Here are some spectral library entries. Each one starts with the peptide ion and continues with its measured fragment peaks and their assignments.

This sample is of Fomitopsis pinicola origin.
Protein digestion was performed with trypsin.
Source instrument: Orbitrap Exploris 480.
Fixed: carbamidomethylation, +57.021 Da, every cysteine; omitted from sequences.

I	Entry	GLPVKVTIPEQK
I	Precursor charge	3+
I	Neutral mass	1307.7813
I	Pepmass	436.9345
mass/charge | Relative intensity | assignment
120.081 | 23 | 
127.105 | 7 | 
129.102 | 68 | y1-H2O
129.768 | 8 | 
130.087 | 13 | y1-NH3
136.076 | 7 | 
143.118 | 100 | a2
144.566 | 7 | 
147.113 | 20 | y1
163.991 | 7 | 
169.134 | 31 | internal-PV-CO
171.113 | 15 | b2
173.129 | 8 | 
175.119 | 13 | 
183.006 | 7 | 
183.149 | 8 | 
197.128 | 14 | internal-PV
226.530 | 14 | 
226.560 | 70 | 
257.160 | 8 | y2-H2O
258.145 | 14 | y2-NH3
275.172 | 11 | y2
305.717 | 16 | 
325.227 | 8 | 
326.569 | 7 | 
355.161 | 15 | internal-PEQ
419.770 | 9 | 
501.267 | 68 | y4
715.395 | 9 | y6
752.454 | 8 | 
814.468 | 10 | y7
942.577 | 11 | 
Match probability: 99%

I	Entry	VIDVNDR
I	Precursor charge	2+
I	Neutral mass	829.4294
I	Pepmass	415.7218
mass/charge | Relative intensity | assignment
120.081 | 13 | 
129.102 | 18 | 
130.086 | 31 | 
136.076 | 6 | 
157.097 | 14 | 
158.092 | 8 | y1-NH3
171.149 | 80 | 
175.105 | 17 | 
175.119 | 42 | y1
185.092 | 11 | 
185.165 | 34 | a2
199.144 | 23 | 
203.103 | 17 | 
226.532 | 14 | 
226.565 | 20 | 
257.161 | 11 | 
271.177 | 6 | 
288.203 | 7 | 
297.155 | 16 | 
303.178 | 10 | 
320.884 | 19 | 
321.885 | 24 | 
326.968 | 7 | 
344.975 | 50 | 
360.199 | 19 | 
399.235 | 8 | 
473.285 | 13 | 
474.271 | 7 | 
496.286 | 6 | 
503.255 | 12 | y4
513.314 | 74 | 
574.330 | 7 | 
610.331 | 6 | 
613.342 | 13 | 
618.284 | 47 | y5
627.357 | 49 | 
631.352 | 100 | 
728.399 | 6 | 
730.417 | 17 | 
731.380 | 12 | y6
Match probability: 95%